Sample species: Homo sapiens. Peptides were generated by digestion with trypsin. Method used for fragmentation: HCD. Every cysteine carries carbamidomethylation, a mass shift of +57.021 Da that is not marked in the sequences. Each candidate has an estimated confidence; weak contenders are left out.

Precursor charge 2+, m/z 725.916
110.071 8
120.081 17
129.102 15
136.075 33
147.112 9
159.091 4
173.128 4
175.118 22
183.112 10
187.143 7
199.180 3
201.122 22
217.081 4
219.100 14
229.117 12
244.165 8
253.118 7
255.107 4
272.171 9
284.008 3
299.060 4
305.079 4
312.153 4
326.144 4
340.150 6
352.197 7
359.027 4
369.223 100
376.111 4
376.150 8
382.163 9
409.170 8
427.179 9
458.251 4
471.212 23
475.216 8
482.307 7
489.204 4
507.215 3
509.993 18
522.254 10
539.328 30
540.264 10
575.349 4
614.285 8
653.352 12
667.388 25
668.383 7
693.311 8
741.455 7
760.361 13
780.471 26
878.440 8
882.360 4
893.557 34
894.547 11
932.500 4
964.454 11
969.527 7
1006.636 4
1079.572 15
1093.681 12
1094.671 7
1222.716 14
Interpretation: EVESLLLQGLPPR
Reliability: 99%
Modifications: none | Chemical formula: C65H111N17O20 | Calculated mass: 1449.8191 Da | Protein match: ATP-dependent RNA helicase homolog DQX1 (DQX1, Q8TE96) | Position in protein: 284-296
Ion assignments:
* 175.118 = y1
* 201.122 = a2
* 217.081 = internal ES
* 229.117 = b2
* 272.171 = y2
* 340.150 = b3-H2O
* 352.197 = y3-NH3
* 369.223 = y3
* 427.179 = b4-H2O
* 482.307 = y4
* 539.328 = y5
* 540.264 = b5-H2O
* 653.352 = b6-H2O
* 667.388 = y6
* 780.471 = y7
* 893.557 = y8
* 969.527 = b9
* 1006.636 = y9
* 1222.716 = y11